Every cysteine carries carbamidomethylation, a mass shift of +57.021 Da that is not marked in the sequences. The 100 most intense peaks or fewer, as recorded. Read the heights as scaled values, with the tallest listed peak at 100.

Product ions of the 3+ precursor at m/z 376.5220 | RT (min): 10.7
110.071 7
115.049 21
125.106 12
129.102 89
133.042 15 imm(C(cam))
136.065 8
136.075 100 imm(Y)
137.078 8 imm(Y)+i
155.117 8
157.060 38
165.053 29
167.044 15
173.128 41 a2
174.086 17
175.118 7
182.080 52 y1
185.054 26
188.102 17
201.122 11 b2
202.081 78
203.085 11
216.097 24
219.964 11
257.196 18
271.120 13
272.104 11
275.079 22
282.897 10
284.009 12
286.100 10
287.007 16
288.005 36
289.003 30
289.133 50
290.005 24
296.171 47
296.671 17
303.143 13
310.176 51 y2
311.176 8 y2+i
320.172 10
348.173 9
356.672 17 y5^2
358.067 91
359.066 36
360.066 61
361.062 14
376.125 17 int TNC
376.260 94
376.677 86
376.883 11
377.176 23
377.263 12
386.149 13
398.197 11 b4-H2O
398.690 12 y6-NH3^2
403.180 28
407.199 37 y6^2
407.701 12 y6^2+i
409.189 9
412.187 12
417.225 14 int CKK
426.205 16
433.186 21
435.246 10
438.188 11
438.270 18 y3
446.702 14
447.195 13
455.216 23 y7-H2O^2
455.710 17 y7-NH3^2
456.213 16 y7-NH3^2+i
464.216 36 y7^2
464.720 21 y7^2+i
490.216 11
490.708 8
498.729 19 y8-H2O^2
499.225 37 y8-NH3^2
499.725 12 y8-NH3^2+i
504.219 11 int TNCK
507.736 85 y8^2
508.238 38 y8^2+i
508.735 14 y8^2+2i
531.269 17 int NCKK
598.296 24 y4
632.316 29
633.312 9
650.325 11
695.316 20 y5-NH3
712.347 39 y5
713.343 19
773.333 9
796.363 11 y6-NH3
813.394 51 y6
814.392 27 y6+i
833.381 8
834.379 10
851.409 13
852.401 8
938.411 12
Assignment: LSNTNCKKY
Conf.: very strong
Elemental formula: C47H78N14O16S; Calculated monoisotopic mass: 1126.5441 Da; Precursor error: +0.1 ppm; Matched intensity: 39%; Bond coverage: 8 of 8; Protein match: Chymotrypsinogen A (P00766); Residues whose order the peaks leave open: none

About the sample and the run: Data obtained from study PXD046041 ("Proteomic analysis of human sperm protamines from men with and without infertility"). The sample was sourced from Homo sapiens. Conditions of this sample: material: sperm; extract: acid-extracted protamines, gel bands of protamine 1 and 2. Peptides were generated by digestion with chymotrypsin. What were the spectra measured on? Orbitrap Fusion Lumos.